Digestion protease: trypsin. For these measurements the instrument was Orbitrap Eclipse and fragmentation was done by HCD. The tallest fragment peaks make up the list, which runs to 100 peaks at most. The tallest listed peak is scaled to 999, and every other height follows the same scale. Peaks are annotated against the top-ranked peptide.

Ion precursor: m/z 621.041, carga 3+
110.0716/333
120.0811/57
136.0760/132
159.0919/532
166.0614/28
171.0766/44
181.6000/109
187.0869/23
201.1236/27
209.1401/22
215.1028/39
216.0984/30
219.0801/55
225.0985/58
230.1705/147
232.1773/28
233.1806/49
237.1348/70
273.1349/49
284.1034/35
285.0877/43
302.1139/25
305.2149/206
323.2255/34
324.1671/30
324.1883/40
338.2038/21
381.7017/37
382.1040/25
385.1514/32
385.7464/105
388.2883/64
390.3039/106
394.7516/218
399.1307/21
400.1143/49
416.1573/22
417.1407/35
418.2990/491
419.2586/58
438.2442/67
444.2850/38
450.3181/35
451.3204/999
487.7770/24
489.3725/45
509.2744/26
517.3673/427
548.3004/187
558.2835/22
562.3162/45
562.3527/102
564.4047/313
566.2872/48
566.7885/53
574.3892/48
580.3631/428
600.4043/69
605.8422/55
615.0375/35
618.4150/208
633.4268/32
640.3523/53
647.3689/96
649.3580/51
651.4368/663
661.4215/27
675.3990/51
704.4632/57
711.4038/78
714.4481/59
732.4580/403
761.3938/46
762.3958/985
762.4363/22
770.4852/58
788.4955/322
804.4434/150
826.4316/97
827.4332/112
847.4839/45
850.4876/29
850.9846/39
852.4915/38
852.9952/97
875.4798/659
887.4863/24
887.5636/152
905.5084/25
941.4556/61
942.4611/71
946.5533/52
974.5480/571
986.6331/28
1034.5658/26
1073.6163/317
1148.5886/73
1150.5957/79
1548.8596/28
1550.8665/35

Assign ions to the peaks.
  451.32 y1 +K[+304.2071]
  564.40 y2 +L
  651.44 y3 +S
  788.50 y4 +H
  394.75 y4^2+
  887.56 y5 +V
  444.29 y5^2+
  986.63 y6 +V
  419.26 b1 +[+304.2071]-N
  548.30 b2 +E
  647.37 b3 +V
  762.40 b4 +D
  875.48 b5 +L
  974.55 b6 +V
  1073.62 b7 +V
  605.84 b8^2+ +H
  649.36 b9^2+ +S
  633.43 y3-18
  770.49 y4-18
  385.75 y4-18^2+
  640.35 b9-18^2+
  847.48 a5
  946.55 a6
  615.04 prec-18^3+
  201.12 internal SL
  209.14 internal VH-28
  215.10 internal VD
  225.10 internal HS
  237.13 internal VH
  324.17 internal VHS
  110.07 imm. H
  305.21 intact tag

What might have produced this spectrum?
[+304.2071]-NEVDLVVHSLK[+304.2071]
Match confidence: confident, 99%

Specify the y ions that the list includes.
y1, y2, y3, y4, y5 and y6.

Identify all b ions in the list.
b1, b2, b3, b4, b5, b6, b7, b8 and b9.

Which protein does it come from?
Porphobilinogen deaminase (Hmbs, P22907), residues 88 to 98.